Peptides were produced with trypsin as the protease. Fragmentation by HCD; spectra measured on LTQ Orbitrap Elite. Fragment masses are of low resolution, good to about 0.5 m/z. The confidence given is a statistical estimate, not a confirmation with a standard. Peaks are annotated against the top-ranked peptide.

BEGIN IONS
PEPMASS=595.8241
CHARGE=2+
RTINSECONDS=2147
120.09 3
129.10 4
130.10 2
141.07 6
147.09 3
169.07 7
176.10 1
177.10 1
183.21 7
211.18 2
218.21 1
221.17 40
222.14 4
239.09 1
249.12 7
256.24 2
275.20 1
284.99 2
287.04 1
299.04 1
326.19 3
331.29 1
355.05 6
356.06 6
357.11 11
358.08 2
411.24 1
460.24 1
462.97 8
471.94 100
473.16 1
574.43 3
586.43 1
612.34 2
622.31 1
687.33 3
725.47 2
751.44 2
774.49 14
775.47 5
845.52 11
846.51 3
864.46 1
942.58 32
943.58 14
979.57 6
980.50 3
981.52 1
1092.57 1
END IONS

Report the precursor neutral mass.
With 1.00728 as the proton mass, (m/z − 1.00728) × 2 = 1189.634 Da.

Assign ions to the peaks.
ion	m/z
y1	147.09
y2	218.21
y3	331.29
y5	574.43
y6	687.33
y7	774.49
y8	845.52
y9	942.58
y9(2+)	471.94
b2	249.12
y1-18	129.10
y9-18(2+)	462.97
a2	221.17
immonium F	120.09
y7 iso1	775.47
y8 iso1	846.51
y9 iso1	943.58

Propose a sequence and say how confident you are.
1. TFPASLNELAK: very high, 99%

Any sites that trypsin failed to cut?
None were missed.

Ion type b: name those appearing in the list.
b2.

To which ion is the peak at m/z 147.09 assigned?
m/z 147.09, ion y1, the last residue (K), charge 1+.

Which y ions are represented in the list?
y1, y2, y3, y5, y6, y7, y8 and y9.